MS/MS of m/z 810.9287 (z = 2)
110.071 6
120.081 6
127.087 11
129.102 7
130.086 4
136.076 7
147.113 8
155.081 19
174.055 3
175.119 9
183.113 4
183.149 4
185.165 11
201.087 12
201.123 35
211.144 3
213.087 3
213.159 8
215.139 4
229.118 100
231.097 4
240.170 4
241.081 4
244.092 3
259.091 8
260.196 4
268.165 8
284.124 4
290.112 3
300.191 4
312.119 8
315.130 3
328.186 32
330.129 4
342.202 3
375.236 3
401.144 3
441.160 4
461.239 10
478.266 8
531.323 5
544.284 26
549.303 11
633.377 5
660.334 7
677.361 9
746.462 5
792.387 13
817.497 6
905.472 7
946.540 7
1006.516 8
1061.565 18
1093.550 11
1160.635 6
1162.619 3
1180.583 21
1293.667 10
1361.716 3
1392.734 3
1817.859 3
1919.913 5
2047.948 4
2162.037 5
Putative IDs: {"VEVLSSTLDQAW[+31.9898]LK": "90%"}
PTMs: dioxidation on W12 | Calculated mass: 1619.8407 Da | Share of listed intensity explained: 59% | Cleavages seen: 12 of 13 | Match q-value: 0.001 | Precursor neutral mass: 1619.843 Da
Fragment matches: 147.113 y1; 260.196 y2; 478.266 y3; 549.303 y4; 677.361 y5; 792.387 y6; 905.472 y7; 1006.516 y8; 1093.550 y9; 1180.583 y10; 1293.667 y11; 1392.734 y12; 229.118 b2; 328.186 b3; 129.102 y1-H2O; 130.086 y1-NH3; 461.239 y3-NH3; 660.334 y5-NH3; 201.123 a2; 300.191 a3; 185.165 internal-VL-CO; 213.159 internal-VL; 215.139 internal-TL; 244.092 internal-DQ; 290.112 internal-AW[+31.9898]; 315.130 internal-DQA; 342.202 internal-EVL

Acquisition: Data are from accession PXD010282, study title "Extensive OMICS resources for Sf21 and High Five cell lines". Species listed for the study: Spodoptera frugiperda and Trichoplusia ni. Experimental condition: strain: Sf21; material: cells; extract: tryptic peptides, high pH reversed-phase prefractionated; method: MaxQuant Andromeda peak list, HCD FTMS. Enzymatic digestion was performed using trypsin. Fragment m/z values are singly charged equivalents where a charge could be assigned, and as recorded otherwise.